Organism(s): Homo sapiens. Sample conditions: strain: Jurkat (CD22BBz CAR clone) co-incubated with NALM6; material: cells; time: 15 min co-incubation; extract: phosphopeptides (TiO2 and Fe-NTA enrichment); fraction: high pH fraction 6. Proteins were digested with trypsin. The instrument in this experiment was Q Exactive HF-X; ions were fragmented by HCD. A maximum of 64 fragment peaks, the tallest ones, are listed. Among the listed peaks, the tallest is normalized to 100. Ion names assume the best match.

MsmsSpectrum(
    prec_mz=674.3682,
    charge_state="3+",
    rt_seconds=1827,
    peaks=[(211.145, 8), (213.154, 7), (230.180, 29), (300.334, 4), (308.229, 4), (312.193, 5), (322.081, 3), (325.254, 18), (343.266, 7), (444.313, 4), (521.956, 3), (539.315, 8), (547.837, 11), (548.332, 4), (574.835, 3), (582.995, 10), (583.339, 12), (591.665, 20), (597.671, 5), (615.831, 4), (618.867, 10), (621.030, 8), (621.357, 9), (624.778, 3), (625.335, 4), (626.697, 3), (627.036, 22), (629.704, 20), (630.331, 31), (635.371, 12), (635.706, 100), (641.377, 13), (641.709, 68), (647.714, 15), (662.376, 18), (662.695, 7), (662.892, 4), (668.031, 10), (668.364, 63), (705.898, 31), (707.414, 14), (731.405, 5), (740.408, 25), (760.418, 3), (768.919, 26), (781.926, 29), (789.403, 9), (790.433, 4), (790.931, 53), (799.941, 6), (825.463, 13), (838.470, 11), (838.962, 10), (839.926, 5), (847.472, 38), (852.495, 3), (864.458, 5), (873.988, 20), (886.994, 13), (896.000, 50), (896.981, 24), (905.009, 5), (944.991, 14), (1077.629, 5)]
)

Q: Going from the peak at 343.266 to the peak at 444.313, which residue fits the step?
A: Between the peaks lies a gap of 101.047, matching threonine (T), for which the residue mass is 101.048.

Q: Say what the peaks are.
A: internal PL at 211.145, b2-NH3 at 213.154, b2 at 230.180, internal PLT at 312.193, b3-H2O at 325.254, b3 at 343.266, b4 at 444.313, y9-NH3²⁺ at 539.315, y9²⁺ at 547.837, y10-NH3²⁺ at 574.835, y10²⁺ at 583.339, y11²⁺ at 618.867, y17³⁺ at 630.331, prec-H3PO4³⁺ at 641.709, y12²⁺ at 662.376, prec-H2O³⁺ at 668.364, y13²⁺ at 705.898, y6 at 707.414, y14-H3PO4²⁺ at 740.408, y14²⁺ at 789.403, y15-H3PO4²⁺ at 790.931, y15²⁺ at 839.926, y16-H3PO4²⁺ at 847.472, y17-H3PO4²⁺ at 896.000, y17²⁺ at 944.991, y9-NH3 at 1077.629

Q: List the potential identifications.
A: K(+4)PLTS(ph)SSAAPQR(+6)PISTQR(+6), very likely